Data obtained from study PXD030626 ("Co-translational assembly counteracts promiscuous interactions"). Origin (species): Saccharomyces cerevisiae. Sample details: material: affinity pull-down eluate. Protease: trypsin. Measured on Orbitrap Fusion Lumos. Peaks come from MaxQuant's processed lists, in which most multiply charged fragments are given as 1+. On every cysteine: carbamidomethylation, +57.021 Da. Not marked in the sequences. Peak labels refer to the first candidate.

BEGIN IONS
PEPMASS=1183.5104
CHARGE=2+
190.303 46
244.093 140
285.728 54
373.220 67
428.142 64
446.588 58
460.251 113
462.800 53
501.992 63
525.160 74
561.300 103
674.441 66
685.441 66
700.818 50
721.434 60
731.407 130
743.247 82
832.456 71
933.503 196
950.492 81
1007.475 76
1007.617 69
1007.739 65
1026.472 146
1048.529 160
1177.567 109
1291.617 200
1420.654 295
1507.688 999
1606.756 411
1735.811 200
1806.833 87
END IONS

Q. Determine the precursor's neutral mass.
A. Take the m/z, subtract 1.00728, multiply what remains by 2, and you get 2365.006 Da.

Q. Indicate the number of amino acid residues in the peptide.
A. The peptide is 22 residues long.

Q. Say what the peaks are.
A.
b2	244.093
y3	373.220
b4-NH3	428.142
y4	460.251
y5	561.300
y7	731.407
b7-NH3	743.247
y8	832.456
y9	933.503
y10	1048.529
y11	1177.567
y12	1291.617
y13	1420.654
y14	1507.688
y15	1606.756
y16	1735.811
y17	1806.833

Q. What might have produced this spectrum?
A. NESNDAEVSENEDTTGLTSPTR, probability 99%

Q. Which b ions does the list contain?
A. b2.